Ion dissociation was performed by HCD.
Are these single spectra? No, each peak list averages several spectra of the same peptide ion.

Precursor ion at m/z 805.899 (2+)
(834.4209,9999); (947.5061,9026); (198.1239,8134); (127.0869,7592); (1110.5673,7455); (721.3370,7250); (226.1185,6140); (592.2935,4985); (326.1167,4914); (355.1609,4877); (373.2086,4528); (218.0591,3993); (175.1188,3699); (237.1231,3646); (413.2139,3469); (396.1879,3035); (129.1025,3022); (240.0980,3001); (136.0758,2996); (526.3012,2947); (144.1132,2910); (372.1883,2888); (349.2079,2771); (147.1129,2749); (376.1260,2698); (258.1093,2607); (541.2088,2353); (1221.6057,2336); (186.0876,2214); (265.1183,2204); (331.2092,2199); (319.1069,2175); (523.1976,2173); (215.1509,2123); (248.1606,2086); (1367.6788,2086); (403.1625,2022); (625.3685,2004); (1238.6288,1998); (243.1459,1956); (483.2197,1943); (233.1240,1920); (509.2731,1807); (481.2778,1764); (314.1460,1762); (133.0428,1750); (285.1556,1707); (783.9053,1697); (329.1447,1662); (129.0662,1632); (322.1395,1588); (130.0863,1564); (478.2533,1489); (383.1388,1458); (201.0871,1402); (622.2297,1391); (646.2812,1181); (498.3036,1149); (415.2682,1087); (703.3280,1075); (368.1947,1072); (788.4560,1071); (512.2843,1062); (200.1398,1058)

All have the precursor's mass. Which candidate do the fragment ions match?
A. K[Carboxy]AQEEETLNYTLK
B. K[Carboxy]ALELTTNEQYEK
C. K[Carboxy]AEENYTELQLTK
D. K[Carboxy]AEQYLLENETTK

Option D. Matched b and y fragment ions: 4 for A, 2 for B, 4 for C and 11 for D.

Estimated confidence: 99%
Annotation: 129.1025 (y1-H2O), 130.0863 (y1-NH3), 136.0758 (immonium Y), 147.1129 (y1), 201.0871 (int(AE)), 226.1185 (b2-H2O), 240.0980 (int(EQ-H2O)), 248.1606 (y2), 258.1093 (int(EQ)), 329.1447 (int(AEQ)), 349.2079 (y3), 355.1609 (b3-H2O), 478.2533 (y4), 483.2197 (b4-H2O), 592.2935 (y5), 646.2812 (b5-H2O), 703.3280 (y6-H2O), 721.3370 (y6), 834.4209 (y7), 947.5061 (y8), 1110.5673 (y9), 1221.6057 (y10-NH3), 1238.6288 (y10), 1367.6788 (y11)